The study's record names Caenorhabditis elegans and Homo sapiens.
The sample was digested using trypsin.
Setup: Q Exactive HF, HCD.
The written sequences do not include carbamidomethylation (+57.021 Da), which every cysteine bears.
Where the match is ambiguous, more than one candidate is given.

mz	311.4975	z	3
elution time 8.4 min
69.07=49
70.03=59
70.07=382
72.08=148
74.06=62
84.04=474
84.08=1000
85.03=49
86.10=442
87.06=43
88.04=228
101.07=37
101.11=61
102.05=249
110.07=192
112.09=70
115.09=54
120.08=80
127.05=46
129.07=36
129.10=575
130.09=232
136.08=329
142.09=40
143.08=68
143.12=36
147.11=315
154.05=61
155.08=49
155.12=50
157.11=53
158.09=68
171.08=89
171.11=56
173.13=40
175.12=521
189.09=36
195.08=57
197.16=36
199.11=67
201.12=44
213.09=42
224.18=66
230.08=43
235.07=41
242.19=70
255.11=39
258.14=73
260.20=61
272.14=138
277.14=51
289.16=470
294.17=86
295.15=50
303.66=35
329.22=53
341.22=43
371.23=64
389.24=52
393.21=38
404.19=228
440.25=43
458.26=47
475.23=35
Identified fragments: 84.04 is imm(E-H2O), 84.08 is imm(K-NH3), 86.10 is imm(L/I), 87.06 is imm(N), 88.04 is imm(D), 101.11 is a1, 102.05 is imm(E), 112.09 is imm(R-NH3), 157.11 is y1-H2O, 158.09 is y1-NH3, 175.12 is y1, 224.18 is b2-H2O, 242.19 is b2, 272.14 is y2-NH3, 289.16 is y2, 329.22 is b3, 404.19 is y3, 440.25 is b4-H2O, 458.26 is b4, 475.23 is y4
Proposed peptides:
#1 KLSEADNR (secure)
Cleavages seen: 6 of 7; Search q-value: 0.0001; Protein match: Translocon-associated protein subunit gamma (SSR3, Q9UNL2); Organism: Homo sapiens; Precursor neutral mass: 931.471 Da; Order not fixed by the main ion series: K1-L2